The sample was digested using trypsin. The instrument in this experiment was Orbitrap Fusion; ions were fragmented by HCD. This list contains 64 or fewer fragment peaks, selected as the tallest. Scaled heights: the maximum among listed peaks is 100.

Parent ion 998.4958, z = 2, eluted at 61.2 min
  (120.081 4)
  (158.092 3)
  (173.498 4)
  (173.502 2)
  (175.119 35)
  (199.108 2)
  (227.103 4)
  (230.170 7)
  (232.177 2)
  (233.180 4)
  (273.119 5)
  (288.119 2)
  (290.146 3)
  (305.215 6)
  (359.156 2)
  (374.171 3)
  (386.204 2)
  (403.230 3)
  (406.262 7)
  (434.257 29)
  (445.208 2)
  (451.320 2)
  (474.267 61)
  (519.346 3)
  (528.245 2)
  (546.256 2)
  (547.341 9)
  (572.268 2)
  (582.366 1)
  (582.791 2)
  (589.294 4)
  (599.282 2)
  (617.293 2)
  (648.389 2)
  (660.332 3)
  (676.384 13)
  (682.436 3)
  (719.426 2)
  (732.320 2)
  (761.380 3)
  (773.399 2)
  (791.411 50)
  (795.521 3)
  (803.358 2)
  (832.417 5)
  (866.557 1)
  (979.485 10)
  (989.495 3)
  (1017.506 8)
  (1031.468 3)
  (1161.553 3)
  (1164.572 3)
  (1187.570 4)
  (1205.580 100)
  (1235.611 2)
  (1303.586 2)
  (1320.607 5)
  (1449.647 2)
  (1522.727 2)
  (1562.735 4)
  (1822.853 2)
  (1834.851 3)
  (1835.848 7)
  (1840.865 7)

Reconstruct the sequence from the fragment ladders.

The precursor is at m/z 998.4958, its charge is 2+, and its neutral mass is 1994.977 Da.

With water plus a proton (19.018) as the starting point, the y ladder from the C-terminus reads:
y1 175.119: +156.101 = R
y2 290.146: +115.027 = D
y3 403.230: +113.084 = L/I
y4 474.267: +71.037 = A
y5 589.294: +115.027 = D
y6 660.332: +71.038 = A
y7 761.380: +101.048 = T
y8 832.417: +71.037 = A
y9 979.485: +147.068 = F
y11 1205.580: +226.095 = a gap that could be E + P
y12 1320.607: +115.027 = D
y13 1449.647: +129.040 = E
y14 1562.735: +113.088 = L/I
Delta (MH+ - last y): 433.25 = E with the terminal +304.21

Stepping through the b ions from the N-terminus, beginning from a proton (1.007):
b1 434.257: +433.250 = E with the terminal +304.21
b2 547.341: +113.084 = L/I
b3 676.384: +129.043 = E
b4 791.411: +115.027 = D
b6 1017.506: +226.095 = a gap that could be E + P
b7 1164.572: +147.066 = F
b8 1235.611: +71.039 = A
b? 1522.727: +287.116 = a gap that could be T + W

So far the sequence reads (+304.21)-ELED[gap 226.095]FATADALDR, with masses in place of the unread parts. I and L are not distinguished.

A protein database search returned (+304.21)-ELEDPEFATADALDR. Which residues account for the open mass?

226.095 = PE (calculated 226.095)
Calculated mass 1994.976 Da; observed 1994.977 Da.

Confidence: confident, 99%
Assignments: 175.119 is y1 | 290.146 is y2 | 403.230 is y3 | 474.267 is y4 | 589.294 is y5 | 660.332 is y6 | 761.380 is y7 | 832.417 is y8 | 979.485 is y9 | 1205.580 is y11 | 1320.607 is y12 | 1449.647 is y13 | 1562.735 is y14 | 434.257 is b1 | 547.341 is b2 | 676.384 is b3 | 791.411 is b4 | 1017.506 is b6 | 1164.572 is b7 | 1235.611 is b8 | 1522.727 is b11 | 158.092 is y1-NH3 | 273.119 is y2-NH3 | 386.204 is y3-NH3 | 572.268 is y5-NH3 | 546.256 is y10-NH3 2+ | 1187.570 is y11-H2O | 1303.586 is y12-NH3 | 773.399 is b4-H2O | 406.262 is a1 | 519.346 is a2 | 648.389 is a3 | 989.495 is p-H2O 2+ | 199.108 is internal PE-CO | 227.103 is internal PE | 288.119 is internal TAD | 359.156 is internal ATAD | 374.171 is internal PEF | 445.208 is internal PEFA | 617.293 is internal PEFATA | 120.081 is imm. F | 305.215 is intact tag